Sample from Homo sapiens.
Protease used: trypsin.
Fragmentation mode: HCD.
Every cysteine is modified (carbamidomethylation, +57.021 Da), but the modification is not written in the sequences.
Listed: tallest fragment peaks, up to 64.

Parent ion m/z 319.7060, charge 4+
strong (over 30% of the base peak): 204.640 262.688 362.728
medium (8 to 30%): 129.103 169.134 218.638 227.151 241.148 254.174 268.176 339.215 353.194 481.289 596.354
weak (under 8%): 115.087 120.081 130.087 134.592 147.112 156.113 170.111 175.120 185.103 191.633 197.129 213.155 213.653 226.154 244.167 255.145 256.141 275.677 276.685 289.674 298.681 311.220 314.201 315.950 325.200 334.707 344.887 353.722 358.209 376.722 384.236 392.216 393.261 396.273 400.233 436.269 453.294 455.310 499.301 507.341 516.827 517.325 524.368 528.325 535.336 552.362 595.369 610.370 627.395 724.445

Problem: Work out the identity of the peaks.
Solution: y1 +K 147.11, y2 +P 244.17, y4 +GG 358.21, y5 +R[Methyl] 528.33, y6 +V 627.40, y6²⁺ 314.20, y7 +P 724.45, y7²⁺ 362.73, b4 453.29, b4²⁺ 227.15, b5 +V 552.36, b5²⁺ 276.69, b10²⁺ 516.83, b10³⁺ 344.89, y1-H2O 129.10, y1-NH3 130.09, y2-H2O 226.15, y6-NH3 610.37, b2-NH3 268.18, b2-NH3²⁺ 134.59, b3-NH3 339.22, b3-NH3²⁺ 170.11, b4-NH3 436.27, b4-NH3²⁺ 218.64, b5-NH3 535.34, a5 524.37, int RAP 325.20, int VR[Methyl]GG 384.24, int PVR[Methyl]GG 481.29

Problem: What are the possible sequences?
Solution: {"KRAPVPVR[Methyl]GGPK": "very strong, 99%"}